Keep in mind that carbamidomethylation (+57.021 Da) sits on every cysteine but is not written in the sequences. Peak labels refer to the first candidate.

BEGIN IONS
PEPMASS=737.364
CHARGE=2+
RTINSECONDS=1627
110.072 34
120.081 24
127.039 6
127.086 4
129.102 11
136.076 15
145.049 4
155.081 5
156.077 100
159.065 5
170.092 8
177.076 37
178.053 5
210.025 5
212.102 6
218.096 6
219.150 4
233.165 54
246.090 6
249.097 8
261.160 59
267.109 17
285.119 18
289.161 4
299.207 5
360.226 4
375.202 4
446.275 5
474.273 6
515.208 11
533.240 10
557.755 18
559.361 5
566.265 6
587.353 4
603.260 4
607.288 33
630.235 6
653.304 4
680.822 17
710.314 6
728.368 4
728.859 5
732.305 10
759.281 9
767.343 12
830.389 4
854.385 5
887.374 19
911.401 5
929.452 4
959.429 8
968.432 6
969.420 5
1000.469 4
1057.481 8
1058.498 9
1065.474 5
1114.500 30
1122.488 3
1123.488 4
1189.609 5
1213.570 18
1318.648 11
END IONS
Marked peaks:
- 156.077: y1
- 285.119: y2
- 515.208: y4
- 630.235: y5
- 759.281: y6
- 887.374: y7
- 1057.481: y9
- 1114.500: y10
- 557.755: y10++
- 1213.570: y11
- 607.288: y11++
- 680.822: y12++
- 261.160: b2
- 360.226: b3
- 474.273: b5
- 587.353: b6
- 1189.609: b11
- 1318.648: b12
- 267.109: y2-H2O
- 233.165: a2
- 446.275: a5
- 559.361: a6
- 728.859: p-NH3++
- 299.207: internal GIK
- 110.072: immonium H
- 120.081: immonium F
Best match: IFVGGIKEDTEEH (prob. 0.50); else LFVGGIKEDTEEH (prob. 0.50)
Mass alone cannot separate the I and L versions.
Measured neutral mass: 1472.713 Da

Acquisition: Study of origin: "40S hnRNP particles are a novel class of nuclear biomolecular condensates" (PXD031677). Taxon: Homo sapiens. The sample was digested using trypsin.